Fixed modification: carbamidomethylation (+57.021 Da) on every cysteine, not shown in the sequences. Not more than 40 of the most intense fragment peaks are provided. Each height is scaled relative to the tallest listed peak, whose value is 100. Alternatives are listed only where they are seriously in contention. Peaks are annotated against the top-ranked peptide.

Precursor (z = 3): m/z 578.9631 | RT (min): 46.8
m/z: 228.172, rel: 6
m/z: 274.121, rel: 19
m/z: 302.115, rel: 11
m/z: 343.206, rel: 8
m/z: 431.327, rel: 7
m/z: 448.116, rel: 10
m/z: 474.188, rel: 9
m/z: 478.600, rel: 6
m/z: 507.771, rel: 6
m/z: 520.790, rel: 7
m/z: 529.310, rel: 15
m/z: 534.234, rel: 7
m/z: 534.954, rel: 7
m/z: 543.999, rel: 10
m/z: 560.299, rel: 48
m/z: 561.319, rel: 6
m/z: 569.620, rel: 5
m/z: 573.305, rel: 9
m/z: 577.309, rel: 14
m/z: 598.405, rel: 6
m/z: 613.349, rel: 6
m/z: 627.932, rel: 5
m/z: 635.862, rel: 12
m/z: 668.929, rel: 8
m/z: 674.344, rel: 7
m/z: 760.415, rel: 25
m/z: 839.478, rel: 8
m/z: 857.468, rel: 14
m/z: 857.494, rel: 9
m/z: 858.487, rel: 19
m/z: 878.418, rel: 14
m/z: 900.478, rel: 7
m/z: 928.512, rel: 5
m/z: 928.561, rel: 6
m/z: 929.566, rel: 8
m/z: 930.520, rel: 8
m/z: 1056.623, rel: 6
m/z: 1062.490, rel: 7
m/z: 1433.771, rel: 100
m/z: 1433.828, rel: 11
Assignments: 560.30 y4, 760.42 y6, 857.47 y7, 928.51 y8, 1056.62 y9, 635.86 y11^2, 1433.77 y12, 302.12 b2, 878.42 b7, 1062.49 b9, 274.12 a2, 228.17 int VK
Likeliest peptide: DWYDVKAPSIFTHR [90%]
Chemical formula: C81H115N21O22
Monoisotopic mass: 1733.8526 Da
Precursor error: +8.6 ppm
From protein: Small ribosomal subunit protein eS1z (RPS3AA, Q9CAV0)
Location: 28-41
Taxon: Arabidopsis thaliana
Observed mass: 1733.867 Da
Order not fixed by the main ion series: D1-W2, D4-V5, F11-R14

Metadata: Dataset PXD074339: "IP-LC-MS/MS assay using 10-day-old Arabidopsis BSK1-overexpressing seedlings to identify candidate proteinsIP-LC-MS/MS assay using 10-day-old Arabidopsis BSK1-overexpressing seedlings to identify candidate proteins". The sample comes from Arabidopsis thaliana. Experimental condition: material: seedlings; time: 10 days; extract: anti-GFP immunoprecipitation. Digestion of the proteins employed trypsin. Measured on timsTOF Pro (CID).